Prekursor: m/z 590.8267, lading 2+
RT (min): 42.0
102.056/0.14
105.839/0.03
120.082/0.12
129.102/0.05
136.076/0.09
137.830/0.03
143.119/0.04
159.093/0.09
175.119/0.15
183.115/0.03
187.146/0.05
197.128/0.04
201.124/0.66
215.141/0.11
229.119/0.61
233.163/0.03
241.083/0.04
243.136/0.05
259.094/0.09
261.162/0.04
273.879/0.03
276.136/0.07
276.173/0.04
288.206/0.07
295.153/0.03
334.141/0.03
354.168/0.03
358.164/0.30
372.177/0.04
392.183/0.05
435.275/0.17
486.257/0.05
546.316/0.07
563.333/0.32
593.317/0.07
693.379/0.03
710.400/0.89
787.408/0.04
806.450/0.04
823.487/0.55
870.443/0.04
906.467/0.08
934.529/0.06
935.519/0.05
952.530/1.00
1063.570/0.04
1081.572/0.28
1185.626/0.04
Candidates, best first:
1. VEEIFQFLR, 99%
Formula: C56H85N13O15 | Monoisotopic mass: 1179.6288 Da | Explained intensity: 84% | Bond coverage: 8 of 8 | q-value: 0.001 | Neutral mass: 1179.639 Da | Residues whose order the peaks leave open: none
Assignments: [(952.530, "y7"), (710.400, "y5"), (201.124, "a2"), (229.119, "b2"), (823.487, "y6"), (563.333, "y4"), (358.164, "b3"), (1081.572, "y8"), (435.275, "y3"), (175.119, "y1"), (102.056, "imm(E)"), (120.082, "imm(F)"), (215.141, "int. EI-CO"), (259.094, "int. EE"), (288.206, "y2"), (276.136, "int. FQ"), (934.529, "y7-H2O"), (243.136, "int. EI"), (1063.570, "y8-H2O"), (261.162, "int. IF"), (372.177, "int. EEI"), (241.083, "int. EE-H2O"), (693.379, "y5-NH3"), (354.168, "int. EEI-H2O")]

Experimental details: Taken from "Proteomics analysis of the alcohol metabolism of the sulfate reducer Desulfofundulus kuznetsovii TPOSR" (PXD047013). Species: Desulfofundulus sp. TPOSR. Conditions of this sample: strain: TPOSR (DSM 110707); genome: GCF_011393055.1; material: cells; treatment: lactate (20 mM) as electron donor; time: mid-exponential phase. Peptides were produced with trypsin as the protease. Fragmentation was carried out by HCD, with Orbitrap Exploris 480 as the instrument.